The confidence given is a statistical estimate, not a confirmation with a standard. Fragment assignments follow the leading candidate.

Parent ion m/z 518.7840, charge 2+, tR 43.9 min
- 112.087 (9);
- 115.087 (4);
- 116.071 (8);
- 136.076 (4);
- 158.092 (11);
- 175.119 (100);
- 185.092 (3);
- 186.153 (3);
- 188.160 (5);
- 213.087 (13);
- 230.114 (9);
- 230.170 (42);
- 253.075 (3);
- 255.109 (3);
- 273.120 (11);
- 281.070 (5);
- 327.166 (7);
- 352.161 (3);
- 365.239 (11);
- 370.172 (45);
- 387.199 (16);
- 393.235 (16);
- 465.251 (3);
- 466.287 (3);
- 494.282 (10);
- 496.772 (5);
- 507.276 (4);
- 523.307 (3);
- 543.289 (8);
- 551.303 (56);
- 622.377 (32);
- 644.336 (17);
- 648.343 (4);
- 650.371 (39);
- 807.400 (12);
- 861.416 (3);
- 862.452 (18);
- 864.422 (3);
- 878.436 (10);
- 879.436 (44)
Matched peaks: 175.119 y1 +R; 387.199 y3 +PD; 543.289 y5 +GV; 644.336 y6 +T; 393.235 b1 +(+229.16)-Y; 494.282 b2 +T; 551.303 b3 +G; 650.371 b4 +V; 862.452 b6 +PD; 158.092 y1-NH3; 273.120 y2-NH3; 370.172 y3-NH3; 365.239 a1; 466.287 a2; 523.307 a3; 622.377 a4; 185.092 PD-CO internal; 213.087 PD internal; 112.087 Imm-R-NH3; 136.076 Imm-Y; 230.170 cleaved tag
Interpretation: (+229.16)-YTGVPDR
How sure: 0.99
Modified residues: a TMT 6/10/11-plex tag on the N-terminus
Matched intensity: 77%

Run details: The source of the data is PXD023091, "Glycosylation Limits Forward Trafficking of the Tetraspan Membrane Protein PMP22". This one is from Homo sapiens. Recorded for this sample: strain: HEK293; material: cell lysate; treatment: anti-myc co-immunoprecipitation (PMP22 bait); extract: anti-myc immunoprecipitate; method: TMT 6-plex, MudPIT LC-MS/MS. enzyme=trypsin. Fragmentation by HCD.